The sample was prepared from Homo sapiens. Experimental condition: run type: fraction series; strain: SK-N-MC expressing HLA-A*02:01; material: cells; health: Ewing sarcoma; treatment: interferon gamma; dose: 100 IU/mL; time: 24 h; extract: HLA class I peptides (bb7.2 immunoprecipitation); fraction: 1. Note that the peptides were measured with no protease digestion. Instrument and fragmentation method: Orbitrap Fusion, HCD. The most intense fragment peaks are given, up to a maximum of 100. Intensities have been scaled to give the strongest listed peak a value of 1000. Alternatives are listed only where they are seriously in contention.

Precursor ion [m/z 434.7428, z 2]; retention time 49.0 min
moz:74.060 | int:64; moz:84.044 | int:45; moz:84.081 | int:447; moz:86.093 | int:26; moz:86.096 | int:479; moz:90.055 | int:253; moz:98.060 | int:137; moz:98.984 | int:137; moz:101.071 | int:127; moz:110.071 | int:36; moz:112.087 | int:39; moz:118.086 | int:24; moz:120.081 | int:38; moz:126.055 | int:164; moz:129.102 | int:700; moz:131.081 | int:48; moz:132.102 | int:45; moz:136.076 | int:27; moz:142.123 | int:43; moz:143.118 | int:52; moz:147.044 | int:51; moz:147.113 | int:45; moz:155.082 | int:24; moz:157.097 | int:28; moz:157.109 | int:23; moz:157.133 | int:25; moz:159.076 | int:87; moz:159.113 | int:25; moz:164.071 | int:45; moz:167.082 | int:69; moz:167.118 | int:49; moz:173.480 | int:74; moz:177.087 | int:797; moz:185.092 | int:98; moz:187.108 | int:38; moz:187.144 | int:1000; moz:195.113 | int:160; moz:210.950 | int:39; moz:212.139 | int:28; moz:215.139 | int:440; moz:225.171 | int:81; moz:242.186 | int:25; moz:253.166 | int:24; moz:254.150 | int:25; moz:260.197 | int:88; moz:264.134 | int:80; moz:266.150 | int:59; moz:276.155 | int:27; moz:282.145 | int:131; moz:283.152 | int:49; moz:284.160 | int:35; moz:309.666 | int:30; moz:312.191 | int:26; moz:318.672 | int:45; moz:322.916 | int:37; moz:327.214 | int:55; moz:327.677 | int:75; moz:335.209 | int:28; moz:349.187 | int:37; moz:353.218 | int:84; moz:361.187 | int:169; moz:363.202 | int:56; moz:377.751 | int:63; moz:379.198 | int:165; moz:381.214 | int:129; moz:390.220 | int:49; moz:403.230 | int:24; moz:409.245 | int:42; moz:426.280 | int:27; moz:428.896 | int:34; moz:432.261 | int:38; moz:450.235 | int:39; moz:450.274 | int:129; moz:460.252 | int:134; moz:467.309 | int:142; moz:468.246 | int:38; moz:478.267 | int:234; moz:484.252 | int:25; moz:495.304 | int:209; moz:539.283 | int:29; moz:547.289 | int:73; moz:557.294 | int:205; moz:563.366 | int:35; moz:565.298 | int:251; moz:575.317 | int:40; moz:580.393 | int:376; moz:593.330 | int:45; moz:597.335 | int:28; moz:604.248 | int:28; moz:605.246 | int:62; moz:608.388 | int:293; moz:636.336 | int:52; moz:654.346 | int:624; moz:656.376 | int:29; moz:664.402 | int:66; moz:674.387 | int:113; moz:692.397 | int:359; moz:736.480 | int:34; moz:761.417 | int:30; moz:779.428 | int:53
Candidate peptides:
#1 TLPPPSVSA, 99%
Modifications: none
Formula: C39H65N9O13
Monoisotopic mass: 867.4702 Da
Matched intensity: 55%
Bond coverage: 6 of 8
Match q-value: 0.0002
Species: Homo sapiens
Precursor neutral mass: 867.471 Da
Order taken from the database: T1-L2, P5-S6
Assigned peaks: 90.055 (y1 +A) | 177.087 (y2 +S) | 276.155 (y3 +V) | 557.294 (y6 +PPS) | 654.346 (y7 +P) | 215.139 (b2 +TL) | 312.191 (b3 +P) | 409.245 (b4 +P) | 593.330 (b6 +PS) | 692.397 (b7 +V) | 779.428 (b8 +S) | 159.076 (y2-H2O) | 539.283 (y6-H2O) | 636.336 (y7-H2O) | 575.317 (b6-H2O) | 674.387 (b7-H2O) | 761.417 (b8-H2O) | 74.060 (a1) | 187.144 (a2) | 664.402 (a7) | 157.097 (int PS-CO) | 159.113 (int SV-CO) | 167.082 (int PS-H2O) | 167.118 (int PP-CO) | 185.092 (int PS) | 187.108 (int SV) | 195.113 (int PP) | 264.134 (int PPS-H2O) | 266.150 (int PSV-H2O) | 282.145 (int PPS) | 284.160 (int PSV) | 379.198 (int PPPS) | 381.214 (int PPSV) | 468.246 (int PPSVS) | 478.267 (int PPPSV) | 565.298 (int PPPSVS) | 86.096 (imm. L/I)